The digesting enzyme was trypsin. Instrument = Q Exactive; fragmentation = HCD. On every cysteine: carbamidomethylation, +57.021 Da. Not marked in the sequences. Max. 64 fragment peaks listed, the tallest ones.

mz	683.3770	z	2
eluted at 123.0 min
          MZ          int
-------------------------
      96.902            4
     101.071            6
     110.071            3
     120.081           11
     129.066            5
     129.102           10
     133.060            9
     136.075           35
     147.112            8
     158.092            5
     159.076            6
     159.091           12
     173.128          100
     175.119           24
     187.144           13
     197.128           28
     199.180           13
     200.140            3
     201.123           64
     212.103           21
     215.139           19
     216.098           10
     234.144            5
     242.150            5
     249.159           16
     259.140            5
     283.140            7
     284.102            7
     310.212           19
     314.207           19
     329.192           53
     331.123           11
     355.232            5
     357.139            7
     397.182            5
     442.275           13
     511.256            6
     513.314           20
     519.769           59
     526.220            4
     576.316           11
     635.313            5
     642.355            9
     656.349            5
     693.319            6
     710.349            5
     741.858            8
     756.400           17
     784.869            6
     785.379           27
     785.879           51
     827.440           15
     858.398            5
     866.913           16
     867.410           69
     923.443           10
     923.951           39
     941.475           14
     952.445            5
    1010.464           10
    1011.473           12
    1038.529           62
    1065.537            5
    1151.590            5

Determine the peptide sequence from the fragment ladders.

With m/z 683.3770 and charge 2+, the precursor has a neutral mass of 1364.739 Da.

y series read C-terminus first; origin at water plus a proton (19.018):
y1 175.119: +156.101 = R
y3 329.192: +154.073 = possibly G + P (order not shown)
y4 442.275: +113.083 = L/I
y5 513.314: +71.039 = A
y6 642.355: +129.041 = E
y7 756.400: +114.045 = N
y8 827.440: +71.040 = A
y9 941.475: +114.035 = N
y10 1038.529: +97.054 = P
From the final y ion to the whole peptide (MH+): 327.22 = a gap that this step does not resolve

So far the sequence reads [gap 327.22]PNANEAL[gap 154.073]R, with masses in place of the unread parts. L is written for L/I.

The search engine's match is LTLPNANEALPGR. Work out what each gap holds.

327.22: LTL, 327.216 by calculation
154.073: PG, 154.074 by calculation
Whole peptide: calculated 1364.741 Da, measured 1364.739.

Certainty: almost certain, 99%
Peak assignments: {"y10": 1038.53, "y10^2": 519.77, "y3": 329.19, "b2-18": 197.13, "y1": 175.12, "y5": 513.31, "b3-18": 310.21, "b2": 215.14, "y7": 756.40, "y8": 827.44, "y9": 941.48, "a2": 187.14, "y4": 442.28, "y11^2": 576.32, "y6": 642.36, "int PNA": 283.14, "y10-17^2": 511.26, "y1-17": 158.09, "int PNAN": 397.18}